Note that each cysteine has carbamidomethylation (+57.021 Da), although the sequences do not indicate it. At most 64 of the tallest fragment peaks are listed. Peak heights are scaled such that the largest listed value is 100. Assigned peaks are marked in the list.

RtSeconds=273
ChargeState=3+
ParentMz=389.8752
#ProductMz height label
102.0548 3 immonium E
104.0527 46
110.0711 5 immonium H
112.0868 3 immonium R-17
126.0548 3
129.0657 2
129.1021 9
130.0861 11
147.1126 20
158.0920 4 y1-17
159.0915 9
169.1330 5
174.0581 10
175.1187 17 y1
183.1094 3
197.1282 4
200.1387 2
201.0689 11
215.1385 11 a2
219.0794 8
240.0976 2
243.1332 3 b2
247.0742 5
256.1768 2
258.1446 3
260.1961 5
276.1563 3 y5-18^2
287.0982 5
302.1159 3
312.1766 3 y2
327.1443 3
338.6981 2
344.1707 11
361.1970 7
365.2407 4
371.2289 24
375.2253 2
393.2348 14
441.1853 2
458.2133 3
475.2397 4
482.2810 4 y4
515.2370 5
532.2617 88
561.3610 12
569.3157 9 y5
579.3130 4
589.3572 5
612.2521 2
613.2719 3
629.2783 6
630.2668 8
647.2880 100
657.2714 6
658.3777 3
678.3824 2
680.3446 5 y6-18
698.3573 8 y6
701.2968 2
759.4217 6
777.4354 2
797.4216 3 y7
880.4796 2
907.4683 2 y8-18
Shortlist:
#1 LEQVESGLHR | 90%
Calculated mass: 1166.6044 Da
Bonds covered: 7 of 9
Residues whose order the peaks leave open: L1-E2, G7-L8

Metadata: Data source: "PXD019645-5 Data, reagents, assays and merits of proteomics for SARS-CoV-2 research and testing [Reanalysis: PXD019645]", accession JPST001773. Protease: trypsin. Instrument used: Orbitrap Fusion Lumos.